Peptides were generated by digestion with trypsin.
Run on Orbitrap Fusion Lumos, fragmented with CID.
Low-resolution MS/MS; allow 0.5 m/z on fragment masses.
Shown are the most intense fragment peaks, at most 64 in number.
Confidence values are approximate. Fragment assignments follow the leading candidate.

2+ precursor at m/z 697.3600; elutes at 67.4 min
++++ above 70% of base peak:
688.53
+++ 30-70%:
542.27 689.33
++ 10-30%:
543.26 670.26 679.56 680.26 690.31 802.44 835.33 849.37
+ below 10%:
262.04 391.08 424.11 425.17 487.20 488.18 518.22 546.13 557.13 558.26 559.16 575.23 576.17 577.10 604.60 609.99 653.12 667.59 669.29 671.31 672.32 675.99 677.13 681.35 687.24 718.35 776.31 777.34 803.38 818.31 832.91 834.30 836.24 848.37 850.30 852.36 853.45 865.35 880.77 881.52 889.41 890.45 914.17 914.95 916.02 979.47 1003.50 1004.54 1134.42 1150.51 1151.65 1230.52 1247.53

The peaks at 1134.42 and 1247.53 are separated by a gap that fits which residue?
The gap is 113.11, which matches leucine or isoleucine (L/I), residue mass 113.08.

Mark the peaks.
m/z 542.27: y5
m/z 689.33: y6
m/z 802.44: y7
m/z 889.41: y8
m/z 1003.50: y9
m/z 1150.51: y10
m/z 391.08: b3
m/z 852.36: b7
m/z 1134.42: b10
m/z 1247.53: b11
m/z 487.20: b4-H2O
m/z 488.18: b4-NH3
m/z 575.23: b5-NH3
m/z 687.24: b6-H2O
m/z 834.30: b7-H2O
m/z 835.33: b7-NH3
m/z 1230.52: b11-NH3
m/z 688.53: precursor-H2O++
m/z 543.26: y5 M+1
m/z 576.17: b5-NH3 M+1
m/z 690.31: y6 M+1
m/z 803.38: y7 M+1
m/z 836.24: b7-NH3 M+1
m/z 890.45: y8 M+1
m/z 1004.54: y9 M+1

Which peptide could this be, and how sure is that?
1. QDFNSLFPNAIK [99%]